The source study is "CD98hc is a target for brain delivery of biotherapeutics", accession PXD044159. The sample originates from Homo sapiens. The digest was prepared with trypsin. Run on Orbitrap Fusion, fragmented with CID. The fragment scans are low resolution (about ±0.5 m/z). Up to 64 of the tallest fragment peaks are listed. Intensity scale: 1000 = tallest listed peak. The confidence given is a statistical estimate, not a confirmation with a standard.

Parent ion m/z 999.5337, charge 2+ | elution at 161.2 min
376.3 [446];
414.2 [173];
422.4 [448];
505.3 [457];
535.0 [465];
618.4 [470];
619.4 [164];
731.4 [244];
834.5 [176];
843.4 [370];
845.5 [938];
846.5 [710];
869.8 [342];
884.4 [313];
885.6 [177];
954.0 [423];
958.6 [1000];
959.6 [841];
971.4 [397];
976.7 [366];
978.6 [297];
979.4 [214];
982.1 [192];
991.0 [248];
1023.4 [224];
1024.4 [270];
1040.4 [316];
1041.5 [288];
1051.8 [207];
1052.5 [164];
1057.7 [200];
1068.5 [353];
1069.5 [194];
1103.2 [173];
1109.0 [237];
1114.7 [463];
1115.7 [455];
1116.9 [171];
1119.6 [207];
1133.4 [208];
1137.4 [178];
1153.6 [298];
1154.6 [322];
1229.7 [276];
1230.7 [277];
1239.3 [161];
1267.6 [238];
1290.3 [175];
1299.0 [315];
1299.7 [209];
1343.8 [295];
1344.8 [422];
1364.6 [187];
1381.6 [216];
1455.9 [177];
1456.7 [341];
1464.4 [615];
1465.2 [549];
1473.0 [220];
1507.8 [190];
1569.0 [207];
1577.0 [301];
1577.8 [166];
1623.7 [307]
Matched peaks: y1 +K(tmt) 376.3, y2 +E 505.3, y3 +L 618.4, y4 +L 731.4, y5 +N 845.5, y6 +I 958.6, y7 +V 1057.7, y8 +G 1114.7, y9 +D 1229.7, y10 +N 1343.8, y13++ +AC(cam)Y 869.8, b7 884.4, b9 +GV 1040.4, b10 +I 1153.6, b11 +N 1267.6, b9-NH3 1023.4, y3 M+1 619.4, b7 M+1 885.6
Proposed peptide: LFAC(cam)YNDGVINLLEK(tmt)
ID confidence: 99%
Modified residues: carbamidomethylation on C4 and a TMT 6/10/11-plex tag on K15
Formula: C88[13C]4H145N20[15N]O26S
Theoretical neutral mass: 1997.0495 Da
Error: +1.7 ppm
Matched intensity: 33%
Bond coverage: 11 of 14
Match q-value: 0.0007
Source protein: Clathrin coat assembly protein AP180 (SNAP91, O60641)
Protein positions: 207-221
Observed mass: 1997.053 Da